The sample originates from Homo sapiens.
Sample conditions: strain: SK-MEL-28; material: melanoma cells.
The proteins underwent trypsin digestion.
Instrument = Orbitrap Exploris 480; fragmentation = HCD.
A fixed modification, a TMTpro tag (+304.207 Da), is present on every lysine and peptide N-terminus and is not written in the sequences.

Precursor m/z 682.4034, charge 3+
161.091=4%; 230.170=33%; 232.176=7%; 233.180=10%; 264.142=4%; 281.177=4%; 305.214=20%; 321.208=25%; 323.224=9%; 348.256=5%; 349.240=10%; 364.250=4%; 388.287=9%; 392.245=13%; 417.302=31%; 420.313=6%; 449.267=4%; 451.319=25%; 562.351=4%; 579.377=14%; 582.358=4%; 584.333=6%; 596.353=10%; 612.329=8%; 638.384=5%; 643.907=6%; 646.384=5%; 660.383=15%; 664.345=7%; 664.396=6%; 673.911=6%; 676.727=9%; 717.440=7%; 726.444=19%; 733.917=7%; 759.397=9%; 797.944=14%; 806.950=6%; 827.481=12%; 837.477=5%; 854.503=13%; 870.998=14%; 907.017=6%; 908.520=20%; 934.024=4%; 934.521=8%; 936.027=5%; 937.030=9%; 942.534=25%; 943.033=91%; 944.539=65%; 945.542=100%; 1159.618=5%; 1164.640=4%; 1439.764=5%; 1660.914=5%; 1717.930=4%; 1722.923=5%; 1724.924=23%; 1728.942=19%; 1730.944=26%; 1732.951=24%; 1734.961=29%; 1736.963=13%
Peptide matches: {"SGYFKQFQK": "near certain, 99%"}
Elemental formula: C78[13C]21H152N16[15N]6O23 | Monoisotopic mass: 2044.1927 Da | Explained intensity: 24% | Bond coverage: 8 of 8 | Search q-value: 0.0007 | Organism: Homo sapiens | Precursor neutral mass: 2044.188 Da | Termini: one end was not made by the enzyme | Order taken from the database: none
Fragment annotation:
161.091=4% = ?; 230.170=33% = ?; 232.176=7% = ?; 233.180=10% = ?; 264.142=4% = ?; 281.177=4% = ?; 305.214=20% = tag ion; 321.208=25% = ?; 323.224=9% = ?; 348.256=5% = ?; 349.240=10% = ?; 364.250=4% = a1; 388.287=9% = ?; 392.245=13% = b1; 417.302=31% = ?; 420.313=6% = ?; 449.267=4% = b2; 451.319=25% = y1; 562.351=4% = y2-NH3; 579.377=14% = y2; 582.358=4% = ?; 584.333=6% = a3; 596.353=10% = b5 2+; 612.329=8% = b3; 638.384=5% = ?; 643.907=6% = y5 2+; 646.384=5% = ?; 660.383=15% = b6 2+; 664.345=7% = ?; 664.396=6% = ?; 673.911=6% = ?; 676.727=9% = prec-NH3 3+; 717.440=7% = y6 2+; 726.444=19% = y3; 733.917=7% = b7 2+; 759.397=9% = b4; 797.944=14% = b8 2+; 806.950=6% = ?; 827.481=12% = y8 2+; 837.477=5% = y4-NH3; 854.503=13% = y4; 870.998=14% = ?; 907.017=6% = ?; 908.520=20% = ?; 934.024=4% = ?; 934.521=8% = ?; 936.027=5% = ?; 937.030=9% = ?; 942.534=25% = ?; 943.033=91% = ?; 944.539=65% = ?; 945.542=100% = ?; 1159.618=5% = ?; 1164.640=4% = ?; 1439.764=5% = ?; 1660.914=5% = ?; 1717.930=4% = ?; 1722.923=5% = ?; 1724.924=23% = ?; 1728.942=19% = ?; 1730.944=26% = ?; 1732.951=24% = ?; 1734.961=29% = ?; 1736.963=13% = ?